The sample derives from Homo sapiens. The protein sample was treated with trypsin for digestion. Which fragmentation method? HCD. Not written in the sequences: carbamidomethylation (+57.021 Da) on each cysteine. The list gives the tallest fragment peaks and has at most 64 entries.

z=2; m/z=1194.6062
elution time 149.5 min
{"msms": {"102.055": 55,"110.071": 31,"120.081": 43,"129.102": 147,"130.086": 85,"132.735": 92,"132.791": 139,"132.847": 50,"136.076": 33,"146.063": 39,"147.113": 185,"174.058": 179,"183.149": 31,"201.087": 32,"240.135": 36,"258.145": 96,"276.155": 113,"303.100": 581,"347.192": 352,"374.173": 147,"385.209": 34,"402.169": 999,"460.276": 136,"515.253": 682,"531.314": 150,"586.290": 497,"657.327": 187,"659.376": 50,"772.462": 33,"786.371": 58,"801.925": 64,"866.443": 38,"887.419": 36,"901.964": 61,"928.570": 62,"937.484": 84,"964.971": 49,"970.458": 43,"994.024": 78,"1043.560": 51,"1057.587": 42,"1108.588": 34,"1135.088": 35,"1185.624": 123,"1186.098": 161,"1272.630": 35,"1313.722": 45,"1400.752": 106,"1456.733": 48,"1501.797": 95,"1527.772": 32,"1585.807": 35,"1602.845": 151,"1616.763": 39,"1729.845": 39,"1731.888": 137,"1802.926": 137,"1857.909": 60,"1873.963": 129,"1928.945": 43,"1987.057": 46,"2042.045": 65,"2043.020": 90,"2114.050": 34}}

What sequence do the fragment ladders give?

The precursor appears at m/z 1194.6062 with charge 2+; its neutral mass is 2387.198 Da.

Beginning at water plus a proton (19.018), read the y ions from the C-terminus:
y1 147.113: +128.095 = K
y2 276.155: +129.042 = E
y3 347.192: +71.037 = A
y4 460.276: +113.084 = L/I
y5 531.314: +71.038 = A
y6 659.376: +128.062 = Q
y7 772.462: +113.086 = L/I
y? 1313.722: +541.260 = an unassigned stretch
y? 1400.752: +87.030 = S
y? 1501.797: +101.045 = T
y? 1602.845: +101.048 = T
y? 1731.888: +129.043 = E
y? 1802.926: +71.038 = A
y? 1873.963: +71.037 = A
y? 1987.057: +113.094 = L/I
How far from the last y ion to MH+? 401.15 = an unassigned stretch

b fragments, read from the N-terminus, starting with one proton (1.007):
b1 174.058: +173.051 = M with the terminal +42.01
b2 303.100: +129.042 = E
b3 402.169: +99.069 = V
b4 515.253: +113.084 = L/I
b5 586.290: +71.037 = A
b6 657.327: +71.037 = A
b7 786.371: +129.044 = E
b8 887.419: +101.048 = T
b? 1616.763: +729.344 = an unassigned stretch
b? 1729.845: +113.082 = L/I
b? 1857.909: +128.064 = Q
b? 1928.945: +71.036 = A

That gives (+42.01)-MEVLAAETTS<541.260>LQALAEK; these steps do not settle the rest. Read L as L or I.

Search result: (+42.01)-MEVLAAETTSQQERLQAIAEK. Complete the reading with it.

Gap 541.260 -> QQER (541.261)
Whole peptide: calculated 2387.200 Da, measured 2387.198.

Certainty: 99%
Matched peaks: immonium E = 102.055; y1-H2O = 129.102; y1-NH3 = 130.086; a1 = 146.063; y1 = 147.113; b1 = 174.058; internal AE = 201.087; y2-H2O = 258.145; y2 = 276.155; b2 = 303.100; y3 = 347.192; a3 = 374.173; internal LAAE = 385.209; b3 = 402.169; y4 = 460.276; b4 = 515.253; y5 = 531.314; b5 = 586.290; b6 = 657.327; y6 = 659.376; y7 = 772.462; b7 = 786.371; y14++ = 801.925; y15++ = 866.443; b8 = 887.419; y16++ = 901.964; y17++ = 937.484; b17++ = 964.971; b9-H2O = 970.458; y18++ = 994.024; y19++ = 1043.560; prec-NH3++ = 1186.098; y11 = 1313.722; y12 = 1400.752; y13 = 1501.797; y14-NH3 = 1585.807; y14 = 1602.845; b14 = 1616.763; b15 = 1729.845; y15 = 1731.888; y16 = 1802.926; b16 = 1857.909; y17 = 1873.963; b17 = 1928.945; y18 = 1987.057